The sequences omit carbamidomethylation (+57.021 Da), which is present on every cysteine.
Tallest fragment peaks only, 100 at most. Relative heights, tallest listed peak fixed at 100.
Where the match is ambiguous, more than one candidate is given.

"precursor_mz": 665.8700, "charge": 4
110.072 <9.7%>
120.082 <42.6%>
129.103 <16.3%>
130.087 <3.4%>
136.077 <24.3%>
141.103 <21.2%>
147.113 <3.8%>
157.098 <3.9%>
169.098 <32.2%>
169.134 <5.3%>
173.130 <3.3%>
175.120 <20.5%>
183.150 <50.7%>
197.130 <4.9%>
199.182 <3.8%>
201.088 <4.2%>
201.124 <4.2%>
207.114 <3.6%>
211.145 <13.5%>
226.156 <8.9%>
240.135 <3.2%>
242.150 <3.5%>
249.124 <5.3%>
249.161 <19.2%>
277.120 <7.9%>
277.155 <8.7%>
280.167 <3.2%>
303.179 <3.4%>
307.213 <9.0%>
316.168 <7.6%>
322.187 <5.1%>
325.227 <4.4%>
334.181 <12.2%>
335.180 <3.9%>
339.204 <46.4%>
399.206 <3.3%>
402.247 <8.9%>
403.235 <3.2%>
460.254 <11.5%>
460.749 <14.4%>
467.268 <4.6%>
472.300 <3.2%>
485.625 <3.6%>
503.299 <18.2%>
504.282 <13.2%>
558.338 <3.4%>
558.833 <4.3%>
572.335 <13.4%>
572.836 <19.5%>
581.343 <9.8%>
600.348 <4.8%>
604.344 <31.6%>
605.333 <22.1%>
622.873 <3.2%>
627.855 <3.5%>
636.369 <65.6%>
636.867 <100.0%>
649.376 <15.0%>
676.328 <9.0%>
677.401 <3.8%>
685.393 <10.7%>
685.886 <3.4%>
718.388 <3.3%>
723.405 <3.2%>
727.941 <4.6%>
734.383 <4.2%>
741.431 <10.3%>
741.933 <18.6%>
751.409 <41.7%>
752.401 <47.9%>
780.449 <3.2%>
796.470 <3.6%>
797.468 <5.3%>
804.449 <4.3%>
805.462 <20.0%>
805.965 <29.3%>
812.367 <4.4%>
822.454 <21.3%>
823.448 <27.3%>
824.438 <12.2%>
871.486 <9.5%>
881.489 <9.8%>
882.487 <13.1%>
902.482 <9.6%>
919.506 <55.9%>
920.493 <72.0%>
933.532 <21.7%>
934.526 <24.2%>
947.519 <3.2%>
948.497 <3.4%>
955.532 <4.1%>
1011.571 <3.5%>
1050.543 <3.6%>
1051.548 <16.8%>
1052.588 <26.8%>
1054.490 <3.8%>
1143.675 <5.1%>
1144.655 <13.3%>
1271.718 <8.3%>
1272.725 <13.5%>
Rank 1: KPVFQPVHPIQ(deam)PIQMPAFTTVQR - 0.95
Modifications: deamidation on Q11; Mass error: +7.5 ppm; Explained intensity: 43%; Bond coverage: 19 of 22; Protein's organism: Homo sapiens; Neutral mass: 2659.451 Da; Residues whose order the peaks leave open: K1-P2, P6-V7, P9-I10
What each peak is:
  110.072 H immonium
  120.082 F immonium
  175.120 y1+
  226.156 b2+
  303.179 y2+
  307.213 b3-H2O+
  316.168 internal-PAF
  325.227 b3+
  339.204 internal-PIQ
  402.247 y3+
  460.254 y8++
  467.268 b8++
  472.300 b4+
  503.299 y4+
  572.335 b10++
  600.348 b5+
  604.344 y5+
  627.855 b11-H2O++
  636.867 b11++
  685.393 b12++
  734.383 y6-NH3+
  741.933 b13++
  751.409 y6+
  796.470 b7+
  804.449 y7-H2O+
  805.965 b14++
  822.454 y7+
  871.486 b15++
  902.482 y8-NH3+
  919.506 y8+
  933.532 b8+
  955.532 b17++
  1050.543 y9+
  1143.675 b10+
  1272.725 b11+

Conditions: Source organism: Homo sapiens. Cleavage enzyme: trypsin. MS/MS fragmentation: HCD.